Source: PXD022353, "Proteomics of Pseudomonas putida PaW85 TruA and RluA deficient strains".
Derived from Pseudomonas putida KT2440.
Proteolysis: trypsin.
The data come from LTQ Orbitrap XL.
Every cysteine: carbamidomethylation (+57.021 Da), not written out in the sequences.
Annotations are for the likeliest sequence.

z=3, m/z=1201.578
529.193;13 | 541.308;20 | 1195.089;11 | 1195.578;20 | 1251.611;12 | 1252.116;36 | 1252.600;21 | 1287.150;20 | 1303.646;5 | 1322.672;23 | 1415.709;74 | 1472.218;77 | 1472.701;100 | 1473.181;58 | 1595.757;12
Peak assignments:
y5	541.308
y12	1303.646
y21 2+	1195.089
y22 2+	1251.611
y23 2+	1287.150
y24 2+	1322.672
y26 2+	1415.709
y27 2+	1472.218
b4	529.193
p-H2O 3+	1195.578
Hits:
1. YSYDMLGEAALTEHDAQKYLASYEQAIHSIGK [90%]
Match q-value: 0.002
Protein: Bifunctional protein PutA (putA, Q88D80)
Taxon: Pseudomonas putida
Residues the ladder does not order: Y1-D4, G7-E8, T12-L20, A21-I27, H28-K32